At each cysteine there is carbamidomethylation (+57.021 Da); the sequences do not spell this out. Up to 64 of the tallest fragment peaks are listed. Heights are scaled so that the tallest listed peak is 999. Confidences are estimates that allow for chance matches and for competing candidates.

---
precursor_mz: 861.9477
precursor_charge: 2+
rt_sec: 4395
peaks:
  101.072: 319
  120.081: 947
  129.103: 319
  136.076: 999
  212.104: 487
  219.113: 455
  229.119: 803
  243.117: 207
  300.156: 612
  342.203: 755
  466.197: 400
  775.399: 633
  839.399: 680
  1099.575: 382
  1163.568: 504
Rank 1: LDLAFPNLPYLM(+15.99)DGK - 0.90
Modifications: oxidation on M12
Chemical formula: C80H123N17O23S
Precursor mass error: +6.4 ppm
Explained intensity: 94%
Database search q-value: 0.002
Peak annotations:
ion	m/z
imm Y	136.076
imm F	120.081
b(2)	229.119
b(3)	342.203
y(7)	839.399
y(7)-CH4SO	775.399
internal DLA	300.156
y(10)	1163.568
internal PN	212.104
internal AF	219.113
y(4)	466.197
y(10)-CH4SO	1099.575
y(1)-H2O	129.103

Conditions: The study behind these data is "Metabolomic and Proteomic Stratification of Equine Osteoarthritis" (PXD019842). The sample was prepared from Equus caballus. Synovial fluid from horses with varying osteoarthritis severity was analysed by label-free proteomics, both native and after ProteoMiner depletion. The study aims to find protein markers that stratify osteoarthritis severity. Sample details: material: synovial fluid; extract: ProteoMiner depleted. Digestion of the proteins employed trypsin. The measurements were made on Q Exactive.